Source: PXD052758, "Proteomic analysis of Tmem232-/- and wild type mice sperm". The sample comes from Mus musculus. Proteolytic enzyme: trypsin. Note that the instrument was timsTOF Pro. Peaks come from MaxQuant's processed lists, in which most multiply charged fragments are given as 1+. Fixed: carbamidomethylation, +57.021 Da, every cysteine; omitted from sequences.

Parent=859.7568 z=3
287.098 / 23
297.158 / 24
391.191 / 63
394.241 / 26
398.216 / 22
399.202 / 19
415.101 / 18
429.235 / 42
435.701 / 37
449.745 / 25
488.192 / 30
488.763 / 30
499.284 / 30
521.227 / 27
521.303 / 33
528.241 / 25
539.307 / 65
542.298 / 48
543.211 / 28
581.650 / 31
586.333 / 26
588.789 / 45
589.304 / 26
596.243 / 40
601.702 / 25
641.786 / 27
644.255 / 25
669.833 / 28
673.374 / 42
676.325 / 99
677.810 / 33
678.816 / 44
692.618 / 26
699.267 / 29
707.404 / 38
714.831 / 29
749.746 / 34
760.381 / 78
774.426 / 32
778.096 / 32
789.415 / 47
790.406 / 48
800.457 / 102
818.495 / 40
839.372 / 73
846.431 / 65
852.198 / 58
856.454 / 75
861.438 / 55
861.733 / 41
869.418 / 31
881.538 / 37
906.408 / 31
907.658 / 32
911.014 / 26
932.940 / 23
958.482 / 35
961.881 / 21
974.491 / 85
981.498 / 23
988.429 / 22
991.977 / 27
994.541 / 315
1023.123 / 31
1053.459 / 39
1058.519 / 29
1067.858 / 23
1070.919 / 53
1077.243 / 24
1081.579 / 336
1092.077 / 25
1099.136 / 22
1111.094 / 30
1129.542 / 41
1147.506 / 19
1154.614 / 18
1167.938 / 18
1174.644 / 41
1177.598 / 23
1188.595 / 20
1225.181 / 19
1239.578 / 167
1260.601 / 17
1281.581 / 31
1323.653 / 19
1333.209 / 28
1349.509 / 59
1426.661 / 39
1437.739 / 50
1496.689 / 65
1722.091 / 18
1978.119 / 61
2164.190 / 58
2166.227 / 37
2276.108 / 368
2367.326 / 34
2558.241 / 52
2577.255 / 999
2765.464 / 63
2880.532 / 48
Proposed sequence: [Acetyl]-MKPPAACAGDVVDAASPASTVNHLR (prob. 90%)
PTMs: acetylation on the N-terminus; Elemental formula: C108H177N33O36S2; Matched intensity: 46%; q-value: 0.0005; Taxon: Mus musculus; Observed mass: 2576.249 Da; Residues whose order the peaks leave open: M1-K2, P4-A8, G9-D10, P17-V21, N22-R25
What each peak is: 539.307: y4 | 994.541: y9 | 1081.579: y10 +S | 669.833: y13++ +DAA | 1437.739: y14 +V | 2276.108: y23 | 399.202: b3 +[Acetyl]-MKP | 869.418: b8 | 521.227: b10++ +GD | 1239.578: b12 +VV | 677.810: b13++ +D | 1496.689: b15 +AA | 488.763: y9-H2O++ | 846.431: y17-NH3++ | 1129.542: y23-H2O++ | 2577.255: precursor | 394.241: int KPPA